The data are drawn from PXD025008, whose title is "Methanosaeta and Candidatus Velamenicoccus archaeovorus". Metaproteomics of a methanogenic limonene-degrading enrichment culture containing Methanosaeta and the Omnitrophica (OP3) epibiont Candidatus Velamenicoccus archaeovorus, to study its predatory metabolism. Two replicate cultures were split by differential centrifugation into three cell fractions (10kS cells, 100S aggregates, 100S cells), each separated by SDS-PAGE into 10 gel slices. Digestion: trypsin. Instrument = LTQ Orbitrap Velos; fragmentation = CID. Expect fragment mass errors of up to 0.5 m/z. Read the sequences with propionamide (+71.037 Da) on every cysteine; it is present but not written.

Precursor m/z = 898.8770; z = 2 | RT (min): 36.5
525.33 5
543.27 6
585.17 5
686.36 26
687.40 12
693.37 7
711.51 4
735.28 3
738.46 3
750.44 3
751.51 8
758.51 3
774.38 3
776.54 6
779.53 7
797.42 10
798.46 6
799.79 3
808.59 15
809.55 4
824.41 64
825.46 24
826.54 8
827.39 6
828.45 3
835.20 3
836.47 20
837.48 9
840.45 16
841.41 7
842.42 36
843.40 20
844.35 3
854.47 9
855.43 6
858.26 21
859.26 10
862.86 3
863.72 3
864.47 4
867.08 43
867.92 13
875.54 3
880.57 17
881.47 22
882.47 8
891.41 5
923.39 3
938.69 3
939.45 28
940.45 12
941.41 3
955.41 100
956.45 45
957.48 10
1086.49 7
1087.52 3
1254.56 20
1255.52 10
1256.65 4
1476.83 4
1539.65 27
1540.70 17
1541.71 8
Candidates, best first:
1. EKPGMPAMPPGGGM[+15.9949]GGM[+15.9949]Y, fairly confident
Mods: oxidation on M14 and oxidation on M17
Chemical formula: C75H117N19O24S4
Error: -0.4 ppm
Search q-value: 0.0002
Fragment assignments: 858.26 is y9; 955.41 is y10; 1086.49 is y11; 1254.56 is y13; 1539.65 is y16; 543.27 is b5; 711.51 is b7; 842.42 is b8; 939.45 is b9; 808.59 is b17 2+; 525.33 is b5-H2O; 693.37 is b7-H2O; 824.41 is b8-H2O; 843.40 is b8 isotope; 859.26 is y9 isotope; 940.45 is b9 isotope; 956.45 is y10 isotope; 1087.52 is y11 isotope; 1255.52 is y13 isotope; 1540.70 is y16 isotope